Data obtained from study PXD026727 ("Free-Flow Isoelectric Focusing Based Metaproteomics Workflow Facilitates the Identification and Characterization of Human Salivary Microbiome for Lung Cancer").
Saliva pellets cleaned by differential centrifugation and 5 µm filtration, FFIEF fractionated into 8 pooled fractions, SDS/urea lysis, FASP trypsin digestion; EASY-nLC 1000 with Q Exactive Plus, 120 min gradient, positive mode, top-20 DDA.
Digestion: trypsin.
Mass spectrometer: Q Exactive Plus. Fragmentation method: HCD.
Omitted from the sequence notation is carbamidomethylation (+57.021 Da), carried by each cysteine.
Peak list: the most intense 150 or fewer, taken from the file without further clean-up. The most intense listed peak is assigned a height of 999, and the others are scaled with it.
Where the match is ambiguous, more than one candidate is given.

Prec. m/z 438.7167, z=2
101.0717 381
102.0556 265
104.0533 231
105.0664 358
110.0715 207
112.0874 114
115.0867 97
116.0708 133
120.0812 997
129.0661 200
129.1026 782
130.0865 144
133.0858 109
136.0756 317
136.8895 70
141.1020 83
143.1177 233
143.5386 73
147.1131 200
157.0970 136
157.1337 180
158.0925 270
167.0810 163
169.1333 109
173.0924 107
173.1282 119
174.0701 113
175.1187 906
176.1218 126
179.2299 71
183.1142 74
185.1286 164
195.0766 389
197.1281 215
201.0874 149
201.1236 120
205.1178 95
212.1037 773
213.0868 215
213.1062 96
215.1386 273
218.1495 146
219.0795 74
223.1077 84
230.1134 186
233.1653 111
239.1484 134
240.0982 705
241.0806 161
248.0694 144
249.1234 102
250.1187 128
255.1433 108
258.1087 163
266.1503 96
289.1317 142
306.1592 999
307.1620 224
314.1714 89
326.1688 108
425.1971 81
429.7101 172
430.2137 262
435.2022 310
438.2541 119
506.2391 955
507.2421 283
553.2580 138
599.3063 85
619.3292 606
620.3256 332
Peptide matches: {"QEIAEMR": 0.99}
Mods: none | Elemental formula: C35H61N11O13S | Explained intensity: 49% | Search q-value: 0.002 | Neutral mass: 875.419 Da
Assigned peaks: y1 (175.1187), y2 (306.1592), y3 (435.2022), y4 (506.2391), y5 (619.3292), b2 (258.1087), y1-NH3 (158.0925), y2-NH3 (289.1317), b2-H2O (240.0982), b2-NH3 (241.0806), b5-H2O (553.2580), a1 (101.0717), a2 (230.1134), p-H2O++ (429.7101), IA-CO internal (157.1337), AE-CO internal (173.0924), IA internal (185.1286), AE internal (201.0874), EIA internal (314.1714), imm. E (102.0556), imm. M (104.0533), imm. R-NH3 (112.0874), y1 iso1 (176.1218), y2 iso1 (307.1620), y4 iso1 (507.2421), y5 iso1 (620.3256)